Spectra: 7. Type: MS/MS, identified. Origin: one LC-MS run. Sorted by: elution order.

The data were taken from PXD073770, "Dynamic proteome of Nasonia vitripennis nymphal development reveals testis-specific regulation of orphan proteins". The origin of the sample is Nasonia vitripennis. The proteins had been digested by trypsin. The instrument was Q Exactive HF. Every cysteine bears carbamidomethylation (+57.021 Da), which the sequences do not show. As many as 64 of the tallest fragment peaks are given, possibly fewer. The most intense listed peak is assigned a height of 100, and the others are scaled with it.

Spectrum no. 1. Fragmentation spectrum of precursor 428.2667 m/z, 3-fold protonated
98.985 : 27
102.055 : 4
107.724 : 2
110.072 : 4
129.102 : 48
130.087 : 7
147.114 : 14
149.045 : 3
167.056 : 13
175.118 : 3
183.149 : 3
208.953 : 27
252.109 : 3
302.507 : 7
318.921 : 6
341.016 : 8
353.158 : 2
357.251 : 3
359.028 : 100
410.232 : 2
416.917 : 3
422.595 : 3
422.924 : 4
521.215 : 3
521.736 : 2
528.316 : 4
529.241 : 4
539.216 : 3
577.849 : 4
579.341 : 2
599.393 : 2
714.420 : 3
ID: KVNKVDNKPLK
ID confidence: fairly high
Lower-ranked matches: none
Mods: none
Molecular formula: C57H103N17O16
Calculated monoisotopic mass: 1281.7769 Da
Explained intensity: 27%
Cleavages seen: 6 of 10
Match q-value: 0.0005
Fragment ions:
98.985 : 27 (?)
102.055 : 4 (?)
107.724 : 2 (?)
110.072 : 4 (?)
129.102 : 48 (y1-H2O+)
130.087 : 7 (y1-NH3+)
147.114 : 14 (y1+)
149.045 : 3 (?)
167.056 : 13 (?)
175.118 : 3 (?)
183.149 : 3 (?)
208.953 : 27 (?)
252.109 : 3 (?)
302.507 : 7 (?)
318.921 : 6 (?)
341.016 : 8 (?)
353.158 : 2 (?)
357.251 : 3 (y3+)
359.028 : 100 (?)
410.232 : 2 (?)
416.917 : 3 (?)
422.595 : 3 (precursor-NH3+++)
422.924 : 4 (?)
521.215 : 3 (?)
521.736 : 2 (?)
528.316 : 4 (y9++)
529.241 : 4 (?)
539.216 : 3 (?)
577.849 : 4 (y10++)
579.341 : 2 (?)
599.393 : 2 (y5+)
714.420 : 3 (y6+)

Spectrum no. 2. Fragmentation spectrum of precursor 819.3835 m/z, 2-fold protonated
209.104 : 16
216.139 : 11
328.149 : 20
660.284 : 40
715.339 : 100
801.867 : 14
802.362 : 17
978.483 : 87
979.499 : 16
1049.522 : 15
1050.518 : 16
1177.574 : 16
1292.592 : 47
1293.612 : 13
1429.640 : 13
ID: AHHDQAPSTATSTGTR
ID confidence: fairly high
Lower-ranked matches: none
Mods: none
Molecular formula: C65H104N24O26
Calculated monoisotopic mass: 1636.7554 Da
Explained intensity: 84%
Cleavages seen: 5 of 15
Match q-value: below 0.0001
Fragment ions:
209.104 : 16 (b2+)
216.139 : 11 (?)
328.149 : 20 (b3-H2O+)
660.284 : 40 (b6+)
715.339 : 100 (y14++)
801.867 : 14 (?)
802.362 : 17 (?)
978.483 : 87 (y10+)
979.499 : 16 (?)
1049.522 : 15 (y11+)
1050.518 : 16 (y11+ iso1)
1177.574 : 16 (y12+)
1292.592 : 47 (y13+)
1293.612 : 13 (?)
1429.640 : 13 (y14+)

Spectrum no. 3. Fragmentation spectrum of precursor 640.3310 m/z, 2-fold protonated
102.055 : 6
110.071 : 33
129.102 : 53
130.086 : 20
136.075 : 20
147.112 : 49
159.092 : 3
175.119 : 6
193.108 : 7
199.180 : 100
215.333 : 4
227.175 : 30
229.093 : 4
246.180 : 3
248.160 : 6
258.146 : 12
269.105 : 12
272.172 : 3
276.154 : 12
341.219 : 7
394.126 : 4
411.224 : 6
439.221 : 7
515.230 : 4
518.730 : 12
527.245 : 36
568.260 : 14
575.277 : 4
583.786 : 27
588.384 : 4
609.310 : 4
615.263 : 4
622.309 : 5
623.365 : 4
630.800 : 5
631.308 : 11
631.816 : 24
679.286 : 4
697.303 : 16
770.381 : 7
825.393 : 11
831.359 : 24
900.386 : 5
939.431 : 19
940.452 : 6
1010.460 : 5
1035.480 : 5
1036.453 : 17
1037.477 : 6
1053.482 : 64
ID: LINNKEEYEK
ID confidence: high
Lower-ranked matches: none
Mods: none
Molecular formula: C56H90N14O20
Calculated monoisotopic mass: 1278.6456 Da
Explained intensity: 76%
Cleavages seen: 9 of 9
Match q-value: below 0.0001
Fragment ions:
102.055 : 6 (imm(E))
110.071 : 33 (?)
129.102 : 53 (y1-H2O+)
130.086 : 20 (y1-NH3+)
136.075 : 20 (imm(Y))
147.112 : 49 (y1+)
159.092 : 3 (?)
175.119 : 6 (?)
193.108 : 7 (?)
199.180 : 100 (a2+)
215.333 : 4 (?)
227.175 : 30 (b2+)
229.093 : 4 (internal NN)
246.180 : 3 (?)
248.160 : 6 (?)
258.146 : 12 (y2-H2O+)
269.105 : 12 (?)
272.172 : 3 (?)
276.154 : 12 (y2+)
341.219 : 7 (b3+)
394.126 : 4 (?)
411.224 : 6 (?)
439.221 : 7 (y3+)
515.230 : 4 (?)
518.730 : 12 (y8-NH3++)
527.245 : 36 (y8++)
568.260 : 14 (y4+)
575.277 : 4 (y9-NH3++)
583.786 : 27 (y9++)
588.384 : 4 (?)
609.310 : 4 (?)
615.263 : 4 (?)
622.309 : 5 (?)
623.365 : 4 (?)
630.800 : 5 (?)
631.308 : 11 (?)
631.816 : 24 (precursor-NH3++)
679.286 : 4 (y5-H2O+)
697.303 : 16 (y5+)
770.381 : 7 (?)
825.393 : 11 (y6+)
831.359 : 24 (?)
900.386 : 5 (?)
939.431 : 19 (y7+)
940.452 : 6 (?)
1010.460 : 5 (?)
1035.480 : 5 (y8-H2O+)
1036.453 : 17 (y8-NH3+)
1037.477 : 6 (?)
1053.482 : 64 (y8+)

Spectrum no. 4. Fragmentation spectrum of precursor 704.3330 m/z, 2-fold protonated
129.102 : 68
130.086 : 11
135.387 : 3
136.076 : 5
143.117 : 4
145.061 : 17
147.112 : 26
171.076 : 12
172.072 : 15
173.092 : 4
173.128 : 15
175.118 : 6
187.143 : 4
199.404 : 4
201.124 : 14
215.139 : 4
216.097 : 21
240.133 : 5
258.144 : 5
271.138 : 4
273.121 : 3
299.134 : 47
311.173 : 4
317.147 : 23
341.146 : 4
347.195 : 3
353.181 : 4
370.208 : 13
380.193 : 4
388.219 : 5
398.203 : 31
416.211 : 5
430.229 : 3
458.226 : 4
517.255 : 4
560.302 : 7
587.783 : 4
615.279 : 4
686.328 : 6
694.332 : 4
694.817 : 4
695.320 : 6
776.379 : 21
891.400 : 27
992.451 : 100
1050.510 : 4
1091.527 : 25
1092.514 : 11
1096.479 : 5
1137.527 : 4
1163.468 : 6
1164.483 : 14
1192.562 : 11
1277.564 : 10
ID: SGATVTDSEGNEIK
ID confidence: high
Lower-ranked matches: none
Mods: none
Molecular formula: C56H94N16O26
Calculated monoisotopic mass: 1406.6525 Da
Explained intensity: 75%
Cleavages seen: 8 of 13
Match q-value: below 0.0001
Fragment ions:
129.102 : 68 (y1-H2O+)
130.086 : 11 (y1-NH3+)
135.387 : 3 (?)
136.076 : 5 (?)
143.117 : 4 (?)
145.061 : 17 (b2+)
147.112 : 26 (y1+)
171.076 : 12 (?)
172.072 : 15 (internal GN)
173.092 : 4 (internal AT)
173.128 : 15 (internal TV-CO)
175.118 : 6 (?)
187.143 : 4 (?)
199.404 : 4 (?)
201.124 : 14 (internal TV)
215.139 : 4 (?)
216.097 : 21 (b3+)
240.133 : 5 (?)
258.144 : 5 (?)
271.138 : 4 (?)
273.121 : 3 (?)
299.134 : 47 (b4-H2O+)
311.173 : 4 (?)
317.147 : 23 (b4+)
341.146 : 4 (?)
347.195 : 3 (?)
353.181 : 4 (?)
370.208 : 13 (?)
380.193 : 4 (?)
388.219 : 5 (a5+)
398.203 : 31 (b5-H2O+)
416.211 : 5 (b5+)
430.229 : 3 (?)
458.226 : 4 (?)
517.255 : 4 (b6+)
560.302 : 7 (y5+)
587.783 : 4 (y11-H2O++)
615.279 : 4 (?)
686.328 : 6 (?)
694.332 : 4 (?)
694.817 : 4 (?)
695.320 : 6 (precursor-H2O++)
776.379 : 21 (y7+)
891.400 : 27 (y8+)
992.451 : 100 (y9+)
1050.510 : 4 (?)
1091.527 : 25 (y10+)
1092.514 : 11 (?)
1096.479 : 5 (?)
1137.527 : 4 (?)
1163.468 : 6 (?)
1164.483 : 14 (?)
1192.562 : 11 (y11+)
1277.564 : 10 (?)

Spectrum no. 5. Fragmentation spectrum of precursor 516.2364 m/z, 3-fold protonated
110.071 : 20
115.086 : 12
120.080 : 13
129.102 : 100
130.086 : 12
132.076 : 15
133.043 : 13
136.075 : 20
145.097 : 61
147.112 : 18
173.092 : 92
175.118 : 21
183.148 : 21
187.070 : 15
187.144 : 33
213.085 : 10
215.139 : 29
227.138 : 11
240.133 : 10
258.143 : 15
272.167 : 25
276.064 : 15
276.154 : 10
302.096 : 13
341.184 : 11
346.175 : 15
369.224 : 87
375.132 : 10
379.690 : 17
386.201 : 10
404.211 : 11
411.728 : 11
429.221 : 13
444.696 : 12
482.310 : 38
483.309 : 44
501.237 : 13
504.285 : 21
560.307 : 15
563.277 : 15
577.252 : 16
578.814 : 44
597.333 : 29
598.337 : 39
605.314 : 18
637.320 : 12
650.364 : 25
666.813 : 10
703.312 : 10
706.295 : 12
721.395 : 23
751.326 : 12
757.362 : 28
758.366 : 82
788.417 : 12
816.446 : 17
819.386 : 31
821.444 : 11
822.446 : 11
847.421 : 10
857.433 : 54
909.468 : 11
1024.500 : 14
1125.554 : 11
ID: NCGTLIHDEVCTK
ID confidence: fairly high
Lower-ranked matches: none
Mods: only the fixed ones
Molecular formula: C62H103N19O23S2
Calculated monoisotopic mass: 1545.6916 Da
Explained intensity: 13%
Cleavages seen: 4 of 12
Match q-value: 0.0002
Fragment ions:
110.071 : 20 (imm(H))
115.086 : 12 (?)
120.080 : 13 (?)
129.102 : 100 (y1-H2O+)
130.086 : 12 (y1-NH3+)
132.076 : 15 (?)
133.043 : 13 (imm(C(cam)))
136.075 : 20 (?)
145.097 : 61 (?)
147.112 : 18 (y1+)
173.092 : 92 (?)
175.118 : 21 (?)
183.148 : 21 (?)
187.070 : 15 (?)
187.144 : 33 (?)
213.085 : 10 (?)
215.139 : 29 (?)
227.138 : 11 (?)
240.133 : 10 (?)
258.143 : 15 (?)
272.167 : 25 (?)
276.064 : 15 (?)
276.154 : 10 (?)
302.096 : 13 (?)
341.184 : 11 (?)
346.175 : 15 (?)
369.224 : 87 (?)
375.132 : 10 (?)
379.690 : 17 (?)
386.201 : 10 (?)
404.211 : 11 (?)
411.728 : 11 (?)
429.221 : 13 (?)
444.696 : 12 (y7++)
482.310 : 38 (?)
483.309 : 44 (?)
501.237 : 13 (y8++)
504.285 : 21 (?)
560.307 : 15 (?)
563.277 : 15 (?)
577.252 : 16 (?)
578.814 : 44 (?)
597.333 : 29 (?)
598.337 : 39 (?)
605.314 : 18 (?)
637.320 : 12 (?)
650.364 : 25 (?)
666.813 : 10 (?)
703.312 : 10 (?)
706.295 : 12 (?)
721.395 : 23 (?)
751.326 : 12 (y6+)
757.362 : 28 (?)
758.366 : 82 (?)
788.417 : 12 (?)
816.446 : 17 (?)
819.386 : 31 (?)
821.444 : 11 (?)
822.446 : 11 (?)
847.421 : 10 (?)
857.433 : 54 (?)
909.468 : 11 (?)
1024.500 : 14 (?)
1125.554 : 11 (?)
Apparently also in the isolation window: TAVCDIPPR (2+, m/z 514.76): 173.09 is b2+; 175.12 is y1+; 369.22 is y3+; 482.31 is y4+; 597.33 is y5+; 757.36 is y6+

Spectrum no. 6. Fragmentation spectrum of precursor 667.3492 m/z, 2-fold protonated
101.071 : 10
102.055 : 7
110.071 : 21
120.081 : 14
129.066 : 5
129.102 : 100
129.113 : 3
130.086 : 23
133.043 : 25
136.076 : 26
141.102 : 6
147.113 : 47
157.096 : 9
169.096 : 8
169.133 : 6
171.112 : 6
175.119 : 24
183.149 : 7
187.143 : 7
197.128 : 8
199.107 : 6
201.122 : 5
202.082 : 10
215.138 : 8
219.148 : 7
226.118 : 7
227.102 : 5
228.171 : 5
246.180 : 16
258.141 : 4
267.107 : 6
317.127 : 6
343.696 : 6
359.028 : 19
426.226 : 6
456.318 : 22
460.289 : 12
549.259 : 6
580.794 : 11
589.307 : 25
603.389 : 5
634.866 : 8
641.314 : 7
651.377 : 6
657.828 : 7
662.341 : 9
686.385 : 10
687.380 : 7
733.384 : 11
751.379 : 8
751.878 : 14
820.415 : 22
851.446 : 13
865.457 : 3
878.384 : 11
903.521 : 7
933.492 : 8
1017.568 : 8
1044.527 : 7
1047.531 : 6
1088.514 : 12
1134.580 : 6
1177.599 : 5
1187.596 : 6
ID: GVCNGDKFPIVK
ID confidence: high
Lower-ranked matches: none
Mods: only the fixed ones
Molecular formula: C59H96N16O17S
Calculated monoisotopic mass: 1332.6860 Da
Explained intensity: 47%
Cleavages seen: 7 of 11
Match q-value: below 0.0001
Fragment ions:
101.071 : 10 (?)
102.055 : 7 (?)
110.071 : 21 (?)
120.081 : 14 (imm(F))
129.066 : 5 (?)
129.102 : 100 (a2+)
129.113 : 3 (?)
130.086 : 23 (y1-NH3+)
133.043 : 25 (imm(C(cam)))
136.076 : 26 (?)
141.102 : 6 (?)
147.113 : 47 (y1+)
157.096 : 9 (b2+)
169.096 : 8 (?)
169.133 : 6 (?)
171.112 : 6 (?)
175.119 : 24 (?)
183.149 : 7 (?)
187.143 : 7 (?)
197.128 : 8 (?)
199.107 : 6 (?)
201.122 : 5 (?)
202.082 : 10 (?)
215.138 : 8 (?)
219.148 : 7 (?)
226.118 : 7 (?)
227.102 : 5 (?)
228.171 : 5 (y2-H2O+)
246.180 : 16 (y2+)
258.141 : 4 (?)
267.107 : 6 (?)
317.127 : 6 (b3+)
343.696 : 6 (?)
359.028 : 19 (?)
426.226 : 6 (?)
456.318 : 22 (y4+)
460.289 : 12 (?)
549.259 : 6 (?)
580.794 : 11 (y10-NH3++)
589.307 : 25 (y10++)
603.389 : 5 (y5+)
634.866 : 8 (?)
641.314 : 7 (?)
651.377 : 6 (?)
657.828 : 7 (?)
662.341 : 9 (?)
686.385 : 10 (?)
687.380 : 7 (?)
733.384 : 11 (?)
751.379 : 8 (?)
751.878 : 14 (?)
820.415 : 22 (?)
851.446 : 13 (?)
865.457 : 3 (?)
878.384 : 11 (b8+)
903.521 : 7 (y8+)
933.492 : 8 (?)
1017.568 : 8 (y9+)
1044.527 : 7 (?)
1047.531 : 6 (?)
1088.514 : 12 (b10+)
1134.580 : 6 (?)
1177.599 : 5 (y10+)
1187.596 : 6 (b11+)

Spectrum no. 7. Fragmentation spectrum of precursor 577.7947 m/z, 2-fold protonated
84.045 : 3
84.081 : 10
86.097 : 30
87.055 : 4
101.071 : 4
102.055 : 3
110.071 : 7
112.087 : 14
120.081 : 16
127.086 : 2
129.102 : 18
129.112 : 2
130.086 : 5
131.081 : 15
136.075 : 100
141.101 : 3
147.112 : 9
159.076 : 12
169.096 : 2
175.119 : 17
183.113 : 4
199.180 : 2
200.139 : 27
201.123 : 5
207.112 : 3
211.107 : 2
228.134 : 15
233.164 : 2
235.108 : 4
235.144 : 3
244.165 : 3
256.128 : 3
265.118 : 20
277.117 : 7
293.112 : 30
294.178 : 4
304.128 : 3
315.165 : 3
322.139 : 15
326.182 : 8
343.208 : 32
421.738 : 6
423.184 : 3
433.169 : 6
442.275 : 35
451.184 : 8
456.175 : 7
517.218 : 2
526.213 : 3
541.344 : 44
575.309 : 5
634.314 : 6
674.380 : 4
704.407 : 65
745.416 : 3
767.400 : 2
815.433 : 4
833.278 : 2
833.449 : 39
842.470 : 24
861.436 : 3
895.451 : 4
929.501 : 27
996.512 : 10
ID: SAYEYVVPAR
ID confidence: high
Lower-ranked matches: none
Mods: none
Molecular formula: C53H79N13O16
Calculated monoisotopic mass: 1153.5768 Da
Explained intensity: 65%
Cleavages seen: 7 of 9
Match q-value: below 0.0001
Fragment ions:
84.045 : 3 (imm(E-H2O))
84.081 : 10 (?)
86.097 : 30 (?)
87.055 : 4 (?)
101.071 : 4 (?)
102.055 : 3 (imm(E))
110.071 : 7 (?)
112.087 : 14 (imm(R-NH3))
120.081 : 16 (?)
127.086 : 2 (?)
129.102 : 18 (?)
129.112 : 2 (imm(R))
130.086 : 5 (?)
131.081 : 15 (a2+)
136.075 : 100 (imm(Y))
141.101 : 3 (internal PA-CO)
147.112 : 9 (?)
159.076 : 12 (b2+)
169.096 : 2 (internal PA)
175.119 : 17 (y1+)
183.113 : 4 (?)
199.180 : 2 (?)
200.139 : 27 (?)
201.123 : 5 (?)
207.112 : 3 (internal AY-CO)
211.107 : 2 (?)
228.134 : 15 (?)
233.164 : 2 (?)
235.108 : 4 (internal AY)
235.144 : 3 (?)
244.165 : 3 (?)
256.128 : 3 (?)
265.118 : 20 (internal YE-CO)
277.117 : 7 (?)
293.112 : 30 (internal YE)
294.178 : 4 (?)
304.128 : 3 (b3-H2O+)
315.165 : 3 (?)
322.139 : 15 (b3+)
326.182 : 8 (y3-NH3+)
343.208 : 32 (y3+)
421.738 : 6 (?)
423.184 : 3 (a4+)
433.169 : 6 (b4-H2O+)
442.275 : 35 (y4+)
451.184 : 8 (b4+)
456.175 : 7 (internal YEY)
517.218 : 2 (?)
526.213 : 3 (?)
541.344 : 44 (y5+)
575.309 : 5 (?)
634.314 : 6 (?)
674.380 : 4 (?)
704.407 : 65 (y6+)
745.416 : 3 (?)
767.400 : 2 (?)
815.433 : 4 (y7-H2O+)
833.278 : 2 (?)
833.449 : 39 (y7+)
842.470 : 24 (?)
861.436 : 3 (?)
895.451 : 4 (?)
929.501 : 27 (?)
996.512 : 10 (y8+)